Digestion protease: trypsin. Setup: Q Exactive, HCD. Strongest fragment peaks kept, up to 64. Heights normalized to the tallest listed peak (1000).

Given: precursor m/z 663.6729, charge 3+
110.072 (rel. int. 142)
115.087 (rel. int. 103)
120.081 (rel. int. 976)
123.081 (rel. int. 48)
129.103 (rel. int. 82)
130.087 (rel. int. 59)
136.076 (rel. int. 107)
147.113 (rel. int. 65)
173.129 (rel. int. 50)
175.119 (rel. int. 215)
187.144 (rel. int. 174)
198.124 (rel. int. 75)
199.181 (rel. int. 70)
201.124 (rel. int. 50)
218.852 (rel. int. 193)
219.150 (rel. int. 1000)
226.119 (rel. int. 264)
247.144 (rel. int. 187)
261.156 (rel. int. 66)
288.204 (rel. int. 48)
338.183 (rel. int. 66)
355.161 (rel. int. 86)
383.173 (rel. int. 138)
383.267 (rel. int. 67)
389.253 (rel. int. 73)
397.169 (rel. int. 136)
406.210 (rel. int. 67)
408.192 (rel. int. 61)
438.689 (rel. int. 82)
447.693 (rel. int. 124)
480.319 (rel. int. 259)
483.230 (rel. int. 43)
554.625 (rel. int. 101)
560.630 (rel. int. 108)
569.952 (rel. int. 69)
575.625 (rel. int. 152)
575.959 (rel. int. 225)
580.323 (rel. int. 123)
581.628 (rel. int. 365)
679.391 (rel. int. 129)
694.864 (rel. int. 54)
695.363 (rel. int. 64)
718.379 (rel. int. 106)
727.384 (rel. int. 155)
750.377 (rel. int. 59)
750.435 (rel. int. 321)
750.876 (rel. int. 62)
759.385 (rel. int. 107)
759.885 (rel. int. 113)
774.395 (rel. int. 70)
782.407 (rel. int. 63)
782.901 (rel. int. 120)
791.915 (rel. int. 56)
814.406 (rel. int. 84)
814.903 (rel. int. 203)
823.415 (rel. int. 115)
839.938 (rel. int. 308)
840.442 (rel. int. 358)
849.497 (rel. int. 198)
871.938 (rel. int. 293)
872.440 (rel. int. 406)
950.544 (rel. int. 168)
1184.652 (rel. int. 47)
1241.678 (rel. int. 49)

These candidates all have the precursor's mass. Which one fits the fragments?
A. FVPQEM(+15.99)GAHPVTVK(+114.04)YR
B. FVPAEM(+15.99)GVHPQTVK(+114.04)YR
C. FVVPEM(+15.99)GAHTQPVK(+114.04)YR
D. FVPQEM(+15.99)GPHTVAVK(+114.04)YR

It's D: FVPQEM(+15.99)GPHTVAVK(+114.04)YR. Per candidate, the matched b and y ions number 11 for A, 8 for B, 6 for C and 14 for D.

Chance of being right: 99%
Matched peaks:
ion	m/z
imm(H)	110.072
imm(F)	120.081
imm(Y)	136.076
int TV-CO	173.129
y1	175.119
int PQ-CO	198.124
int TV	201.124
a2	219.150
int PQ	226.119
b2	247.144
y2	338.183
int PQE	355.161
int K(+114.04)Y	406.210
y3	580.323
y14+++	581.628
y4	679.391
y11++	694.864
y11++ M+1	695.363
y12-CH4SO++	727.384
y12-H2O++	750.377
y5	750.435
y12-NH3++	750.876
y12++	759.385
y12++ M+1	759.885
y13-H2O++	814.406
y13-NH3++	814.903
y13++	823.415
y14-CH4SO++	839.938
y14-CH4SO++ M+1	840.442
y6	849.497
y14++	871.938
y14++ M+1	872.440
y7	950.544
y9	1184.652
y10	1241.678